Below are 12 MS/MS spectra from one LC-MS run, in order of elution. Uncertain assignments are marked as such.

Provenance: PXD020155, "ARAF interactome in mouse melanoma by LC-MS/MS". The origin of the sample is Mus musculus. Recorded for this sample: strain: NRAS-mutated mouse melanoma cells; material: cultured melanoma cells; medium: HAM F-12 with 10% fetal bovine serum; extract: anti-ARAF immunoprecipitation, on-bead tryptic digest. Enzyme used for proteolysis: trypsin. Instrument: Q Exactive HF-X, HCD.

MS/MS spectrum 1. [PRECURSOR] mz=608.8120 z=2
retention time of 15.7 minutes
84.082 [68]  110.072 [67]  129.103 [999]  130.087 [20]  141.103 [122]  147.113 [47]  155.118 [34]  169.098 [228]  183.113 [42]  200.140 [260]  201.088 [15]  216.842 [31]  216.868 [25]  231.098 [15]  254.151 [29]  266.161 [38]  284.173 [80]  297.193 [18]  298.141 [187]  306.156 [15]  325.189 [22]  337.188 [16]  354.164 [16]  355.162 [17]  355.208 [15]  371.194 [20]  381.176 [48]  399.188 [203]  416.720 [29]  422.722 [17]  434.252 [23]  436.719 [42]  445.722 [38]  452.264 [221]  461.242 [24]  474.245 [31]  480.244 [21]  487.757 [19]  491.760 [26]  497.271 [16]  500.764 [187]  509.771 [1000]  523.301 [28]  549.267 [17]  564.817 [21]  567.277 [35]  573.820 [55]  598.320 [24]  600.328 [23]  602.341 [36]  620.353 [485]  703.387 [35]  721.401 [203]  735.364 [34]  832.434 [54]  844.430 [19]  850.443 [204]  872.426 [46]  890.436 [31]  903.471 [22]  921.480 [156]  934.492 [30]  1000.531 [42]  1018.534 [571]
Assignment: no peptide assigned
Some peaks fit a peptide that may have been co-isolated: AKPAETPAPAHK (2+), giving y1 147.11, b2 200.14, y2 284.17, b3 297.19, y3 355.21, y4 452.26, b5 497.27, y5 523.30, b6 598.32, y6 620.35, y7 721.40, y8 850.44, y9 921.48, y10 1018.53

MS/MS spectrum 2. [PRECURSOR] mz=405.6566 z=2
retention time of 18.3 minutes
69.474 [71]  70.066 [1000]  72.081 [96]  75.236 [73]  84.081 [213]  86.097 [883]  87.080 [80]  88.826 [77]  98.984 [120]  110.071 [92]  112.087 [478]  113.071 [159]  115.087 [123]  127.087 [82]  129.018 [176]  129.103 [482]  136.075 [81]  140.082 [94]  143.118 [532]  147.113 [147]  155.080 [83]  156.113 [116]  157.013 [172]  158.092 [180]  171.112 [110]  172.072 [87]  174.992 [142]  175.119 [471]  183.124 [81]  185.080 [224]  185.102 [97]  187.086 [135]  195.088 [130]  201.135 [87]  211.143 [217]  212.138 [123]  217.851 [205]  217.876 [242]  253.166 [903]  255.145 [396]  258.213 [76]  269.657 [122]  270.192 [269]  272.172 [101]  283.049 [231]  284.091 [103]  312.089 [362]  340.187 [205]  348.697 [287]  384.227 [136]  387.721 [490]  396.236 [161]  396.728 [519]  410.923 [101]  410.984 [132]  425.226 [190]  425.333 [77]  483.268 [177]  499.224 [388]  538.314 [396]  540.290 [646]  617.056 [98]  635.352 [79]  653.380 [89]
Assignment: no peptide assigned

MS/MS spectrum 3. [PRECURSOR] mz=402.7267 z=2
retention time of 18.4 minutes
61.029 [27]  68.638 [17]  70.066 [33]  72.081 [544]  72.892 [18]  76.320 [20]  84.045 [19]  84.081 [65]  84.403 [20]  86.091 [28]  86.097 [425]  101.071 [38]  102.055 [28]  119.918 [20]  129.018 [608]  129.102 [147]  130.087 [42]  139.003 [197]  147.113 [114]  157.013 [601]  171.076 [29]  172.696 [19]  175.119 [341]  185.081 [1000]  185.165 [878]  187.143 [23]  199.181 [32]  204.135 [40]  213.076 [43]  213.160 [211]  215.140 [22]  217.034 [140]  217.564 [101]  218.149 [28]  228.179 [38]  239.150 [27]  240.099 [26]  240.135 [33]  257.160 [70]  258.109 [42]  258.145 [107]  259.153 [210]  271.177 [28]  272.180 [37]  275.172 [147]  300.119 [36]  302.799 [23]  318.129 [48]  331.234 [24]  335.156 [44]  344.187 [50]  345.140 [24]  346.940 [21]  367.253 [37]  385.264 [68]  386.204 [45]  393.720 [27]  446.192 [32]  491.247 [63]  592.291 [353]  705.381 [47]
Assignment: VLTSEQK
Probability correct: 0.85
Assignments:
72.08,Imm-V
84.05,Imm-E-H2O
84.08,Imm-K-NH3
86.10,Imm-L/I
101.07,Imm-Q
102.06,Imm-E
129.10,y1-H2O
130.09,y1-NH3
147.11,y1
185.17,a2
187.14,LT-CO internal
213.16,b2
215.14,LT internal
240.10,EQ-H2O internal
257.16,y2-H2O
258.11,EQ internal
258.15,y2-NH3
275.17,y2
300.12,TSE-H2O internal
318.13,TSE internal
344.19,y6-H2O^2+
345.14,SEQ internal
386.20,y3-H2O
393.72,prec-H2O^2+
491.25,y4
592.29,y5
705.38,y6

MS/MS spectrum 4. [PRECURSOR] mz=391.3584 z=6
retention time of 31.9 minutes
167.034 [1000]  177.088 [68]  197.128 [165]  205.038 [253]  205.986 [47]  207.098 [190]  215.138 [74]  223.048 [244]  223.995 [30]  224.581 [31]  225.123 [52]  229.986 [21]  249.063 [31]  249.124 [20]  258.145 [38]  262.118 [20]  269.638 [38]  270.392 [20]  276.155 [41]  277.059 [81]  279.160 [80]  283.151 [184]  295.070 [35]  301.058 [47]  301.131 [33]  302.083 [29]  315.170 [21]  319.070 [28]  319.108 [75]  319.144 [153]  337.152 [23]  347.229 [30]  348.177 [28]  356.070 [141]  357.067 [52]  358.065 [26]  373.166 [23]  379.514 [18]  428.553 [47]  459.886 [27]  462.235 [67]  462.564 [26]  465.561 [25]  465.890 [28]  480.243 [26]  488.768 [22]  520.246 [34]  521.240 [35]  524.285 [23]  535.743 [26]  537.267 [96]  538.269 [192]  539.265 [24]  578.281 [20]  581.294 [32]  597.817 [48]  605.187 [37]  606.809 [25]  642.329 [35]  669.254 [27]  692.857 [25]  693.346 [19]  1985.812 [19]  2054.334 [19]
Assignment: no reliable match

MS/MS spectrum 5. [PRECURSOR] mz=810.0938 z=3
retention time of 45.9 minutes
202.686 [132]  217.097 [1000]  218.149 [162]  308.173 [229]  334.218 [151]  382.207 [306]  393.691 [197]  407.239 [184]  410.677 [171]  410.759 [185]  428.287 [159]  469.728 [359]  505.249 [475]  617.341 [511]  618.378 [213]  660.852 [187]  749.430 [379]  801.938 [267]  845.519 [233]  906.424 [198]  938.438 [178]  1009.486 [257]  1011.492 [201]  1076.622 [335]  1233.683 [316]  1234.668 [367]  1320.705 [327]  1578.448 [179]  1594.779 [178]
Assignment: LGHVVM(ox)GNNAVSPYQQVIEKTK
Probability correct: 0.90
Assignments:
308.17,b3
407.24,b4
469.73,b9^2+
505.25,b10^2+
617.34,y10^2+
618.38,y5
660.85,y11^2+
845.52,y7
938.44,b9
1009.49,b10
1233.68,y10
1320.71,y11

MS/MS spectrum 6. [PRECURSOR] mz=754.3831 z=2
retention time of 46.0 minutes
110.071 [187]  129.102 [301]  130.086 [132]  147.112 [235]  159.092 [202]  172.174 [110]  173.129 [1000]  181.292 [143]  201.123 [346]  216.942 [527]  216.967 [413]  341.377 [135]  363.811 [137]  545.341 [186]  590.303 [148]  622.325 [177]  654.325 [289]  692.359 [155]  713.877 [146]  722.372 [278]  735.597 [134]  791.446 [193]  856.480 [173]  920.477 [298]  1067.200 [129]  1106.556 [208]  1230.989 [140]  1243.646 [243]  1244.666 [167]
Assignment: SISNWEVM(ox)ERLK
Probability correct: 0.99
Assignments:
129.10,y1-H2O
130.09,y1-NH3
147.11,y1
159.09,Imm-W
173.13,a2
201.12,b2
545.34,y4
622.33,y10-CH4SO^2+
654.33,y10^2+
791.45,y6
920.48,y7
1106.56,y8
1243.65,y10-CH4SO

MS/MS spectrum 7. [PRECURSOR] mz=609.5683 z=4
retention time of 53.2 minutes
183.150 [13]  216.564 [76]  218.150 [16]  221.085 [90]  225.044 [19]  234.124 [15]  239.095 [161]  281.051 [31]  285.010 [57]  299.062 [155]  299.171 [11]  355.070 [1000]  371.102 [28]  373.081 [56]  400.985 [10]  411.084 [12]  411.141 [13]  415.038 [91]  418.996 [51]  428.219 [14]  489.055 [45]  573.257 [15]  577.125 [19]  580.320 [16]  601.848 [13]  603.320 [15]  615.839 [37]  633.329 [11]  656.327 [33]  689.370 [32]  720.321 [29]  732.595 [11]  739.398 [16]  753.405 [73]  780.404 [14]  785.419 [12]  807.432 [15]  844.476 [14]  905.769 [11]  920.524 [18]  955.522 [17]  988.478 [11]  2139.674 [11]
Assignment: HRLEDGRGPLVFAGPIFM(ox)NHR
Probability correct: 0.90
Assignments:
573.26,y4
615.84,b11^2+
656.33,y5-CH4SO
689.37,b12^2+
720.32,y5
753.41,b14^2+

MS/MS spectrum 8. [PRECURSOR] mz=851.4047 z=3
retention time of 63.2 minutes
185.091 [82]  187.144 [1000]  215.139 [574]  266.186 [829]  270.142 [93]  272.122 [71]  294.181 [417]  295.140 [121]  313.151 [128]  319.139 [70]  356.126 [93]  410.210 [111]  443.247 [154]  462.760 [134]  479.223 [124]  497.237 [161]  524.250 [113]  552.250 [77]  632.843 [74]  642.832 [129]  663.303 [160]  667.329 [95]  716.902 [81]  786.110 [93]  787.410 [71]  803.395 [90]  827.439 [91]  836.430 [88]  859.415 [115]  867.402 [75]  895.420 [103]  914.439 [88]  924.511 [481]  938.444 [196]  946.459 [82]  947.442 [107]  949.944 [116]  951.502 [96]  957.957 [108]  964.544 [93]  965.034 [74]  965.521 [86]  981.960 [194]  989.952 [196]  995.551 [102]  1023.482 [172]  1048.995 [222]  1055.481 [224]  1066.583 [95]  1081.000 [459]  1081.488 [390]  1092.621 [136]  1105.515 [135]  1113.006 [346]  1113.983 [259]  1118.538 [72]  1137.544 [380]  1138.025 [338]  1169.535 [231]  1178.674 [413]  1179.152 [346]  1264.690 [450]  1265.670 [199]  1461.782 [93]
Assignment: TIIDM(ox)SSANGVDYVIMGM(ox)PHRGR
Probability correct: 0.45
Other possibilities: TIIDM(ox)SSANGVDYVIM(ox)GMPHRGR, 0.40
Assignments for the first candidate:
187.14,a2
215.14,b2
272.12,GVD internal
443.25,b4
479.22,y8^2+
859.42,y15^2+
938.44,y17^2+
981.96,y18^2+
1023.48,y19-CH4SO^2+
1055.48,y19^2+
1081.00,y20-CH4SO^2+
1105.52,b11
1113.01,y20^2+
1137.54,y21-CH4SO^2+
1169.54,y21^2+

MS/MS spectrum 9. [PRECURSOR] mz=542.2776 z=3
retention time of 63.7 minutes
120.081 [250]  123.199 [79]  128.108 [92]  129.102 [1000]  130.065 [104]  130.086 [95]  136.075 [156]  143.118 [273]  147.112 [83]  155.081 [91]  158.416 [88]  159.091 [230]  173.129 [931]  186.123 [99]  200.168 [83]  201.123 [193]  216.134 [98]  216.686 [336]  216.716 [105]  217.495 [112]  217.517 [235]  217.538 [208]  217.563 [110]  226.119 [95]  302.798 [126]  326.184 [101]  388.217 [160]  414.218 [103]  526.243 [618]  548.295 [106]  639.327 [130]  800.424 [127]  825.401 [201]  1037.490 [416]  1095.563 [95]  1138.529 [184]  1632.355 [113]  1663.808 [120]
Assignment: SLASKTPDWLGYMR
Probability correct: 0.90
Assignments:
136.08,Imm-Y
159.09,Imm-W
173.13,a2
201.12,b2
216.13,SK internal
388.22,ASKT internal
526.24,y4
639.33,y5
800.42,b8
825.40,y6
1037.49,y8
1138.53,y9

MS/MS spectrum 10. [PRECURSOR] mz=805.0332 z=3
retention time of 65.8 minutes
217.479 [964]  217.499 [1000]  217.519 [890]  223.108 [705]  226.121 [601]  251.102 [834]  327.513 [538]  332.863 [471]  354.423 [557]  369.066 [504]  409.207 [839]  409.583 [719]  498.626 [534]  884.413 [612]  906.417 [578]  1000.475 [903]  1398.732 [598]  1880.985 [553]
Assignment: YSYTSNSDDNM(ox)LKNIELFDK
Probability correct: 0.60
Assignments:
223.11,a2
251.10,b2
409.21,y3
906.42,y15^2+
1000.48,y17^2+

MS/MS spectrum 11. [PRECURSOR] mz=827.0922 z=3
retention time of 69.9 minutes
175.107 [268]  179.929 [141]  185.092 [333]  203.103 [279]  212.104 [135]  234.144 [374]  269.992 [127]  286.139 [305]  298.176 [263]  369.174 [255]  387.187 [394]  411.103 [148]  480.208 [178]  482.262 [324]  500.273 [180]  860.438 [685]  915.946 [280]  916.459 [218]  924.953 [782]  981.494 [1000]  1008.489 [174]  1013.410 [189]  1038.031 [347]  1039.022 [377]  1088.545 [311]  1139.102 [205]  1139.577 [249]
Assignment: TTTTLIEPIRLGGISSTEEMDSK
Probability correct: 0.90
Assignments:
175.11,a2
185.09,b2-H2O
203.10,b2
234.14,y2
286.14,b3-H2O
387.19,b4-H2O
480.21,y4
500.27,b5-H2O
860.44,y16^2+
915.95,y17-H2O^2+
916.46,y17-NH3^2+
924.95,y17^2+
981.49,y18^2+
1013.41,y9
1038.03,y19^2+
1088.55,y20^2+
1139.10,y21^2+

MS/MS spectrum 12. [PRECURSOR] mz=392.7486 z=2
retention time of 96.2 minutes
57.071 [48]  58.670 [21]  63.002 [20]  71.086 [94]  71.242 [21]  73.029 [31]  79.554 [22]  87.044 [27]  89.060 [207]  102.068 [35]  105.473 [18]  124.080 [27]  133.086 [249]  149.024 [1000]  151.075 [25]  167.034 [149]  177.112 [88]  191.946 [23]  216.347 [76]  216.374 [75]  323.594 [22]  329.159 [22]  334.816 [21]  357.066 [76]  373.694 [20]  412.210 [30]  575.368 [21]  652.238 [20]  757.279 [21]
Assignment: unidentified